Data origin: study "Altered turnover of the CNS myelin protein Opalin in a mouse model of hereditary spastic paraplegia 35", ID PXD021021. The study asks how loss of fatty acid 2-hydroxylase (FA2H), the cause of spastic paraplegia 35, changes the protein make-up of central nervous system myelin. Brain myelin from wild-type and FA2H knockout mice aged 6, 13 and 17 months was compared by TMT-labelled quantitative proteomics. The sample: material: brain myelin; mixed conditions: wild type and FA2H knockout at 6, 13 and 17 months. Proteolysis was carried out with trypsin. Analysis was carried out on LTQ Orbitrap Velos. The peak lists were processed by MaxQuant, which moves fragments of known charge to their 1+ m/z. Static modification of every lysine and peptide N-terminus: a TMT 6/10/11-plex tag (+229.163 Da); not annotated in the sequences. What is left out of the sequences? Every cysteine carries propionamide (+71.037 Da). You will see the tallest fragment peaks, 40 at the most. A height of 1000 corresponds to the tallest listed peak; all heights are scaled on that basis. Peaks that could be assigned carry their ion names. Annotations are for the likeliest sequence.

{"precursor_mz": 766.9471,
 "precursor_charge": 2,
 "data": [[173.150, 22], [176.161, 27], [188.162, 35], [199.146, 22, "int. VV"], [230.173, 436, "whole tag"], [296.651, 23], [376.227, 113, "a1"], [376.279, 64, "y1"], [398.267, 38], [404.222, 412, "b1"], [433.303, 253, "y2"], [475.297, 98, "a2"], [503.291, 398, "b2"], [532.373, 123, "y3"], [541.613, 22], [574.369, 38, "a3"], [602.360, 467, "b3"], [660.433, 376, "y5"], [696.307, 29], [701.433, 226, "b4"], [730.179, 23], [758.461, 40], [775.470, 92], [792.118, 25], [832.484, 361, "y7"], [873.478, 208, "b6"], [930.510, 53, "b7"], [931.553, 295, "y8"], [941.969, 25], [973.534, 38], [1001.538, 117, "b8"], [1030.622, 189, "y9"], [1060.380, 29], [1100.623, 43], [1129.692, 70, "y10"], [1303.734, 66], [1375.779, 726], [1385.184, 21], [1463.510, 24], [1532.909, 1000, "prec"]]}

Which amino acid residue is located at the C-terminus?
Lysine, symbol K.

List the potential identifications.
CVVVGDGAVGK, 0.99